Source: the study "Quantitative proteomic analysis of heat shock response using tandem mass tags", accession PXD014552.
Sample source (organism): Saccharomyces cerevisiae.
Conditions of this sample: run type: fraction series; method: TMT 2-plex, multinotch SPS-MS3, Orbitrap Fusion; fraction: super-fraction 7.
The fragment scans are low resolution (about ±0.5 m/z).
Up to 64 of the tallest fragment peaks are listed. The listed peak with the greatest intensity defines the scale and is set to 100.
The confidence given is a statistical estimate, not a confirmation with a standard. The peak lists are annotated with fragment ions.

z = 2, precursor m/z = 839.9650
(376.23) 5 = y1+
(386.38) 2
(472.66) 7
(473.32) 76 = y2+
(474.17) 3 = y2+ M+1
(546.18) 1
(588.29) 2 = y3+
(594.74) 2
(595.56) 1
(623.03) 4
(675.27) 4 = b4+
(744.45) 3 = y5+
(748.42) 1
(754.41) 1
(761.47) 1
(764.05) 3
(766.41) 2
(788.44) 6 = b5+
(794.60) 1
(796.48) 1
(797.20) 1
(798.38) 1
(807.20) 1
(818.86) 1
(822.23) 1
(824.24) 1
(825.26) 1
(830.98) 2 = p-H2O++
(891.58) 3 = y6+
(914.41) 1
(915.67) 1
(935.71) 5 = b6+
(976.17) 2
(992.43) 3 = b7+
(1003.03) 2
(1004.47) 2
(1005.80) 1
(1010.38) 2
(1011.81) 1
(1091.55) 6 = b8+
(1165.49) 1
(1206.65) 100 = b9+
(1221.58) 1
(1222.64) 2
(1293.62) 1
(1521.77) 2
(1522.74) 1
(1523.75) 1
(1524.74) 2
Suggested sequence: (+229.16)-GVC(+57.02)EIFGVDPK(+229.16)
Est. probability: 99%
Lower-ranked matches: none in contention
Elemental formula: C70[13C]8H125N15[15N]2O21S | Mass error: -0.7 ppm | Share of listed intensity explained: 79% | Backbone bonds with an ion: 7 of 10 | Measured neutral mass: 1677.915 Da | Order not fixed by the main ion series: G1-E4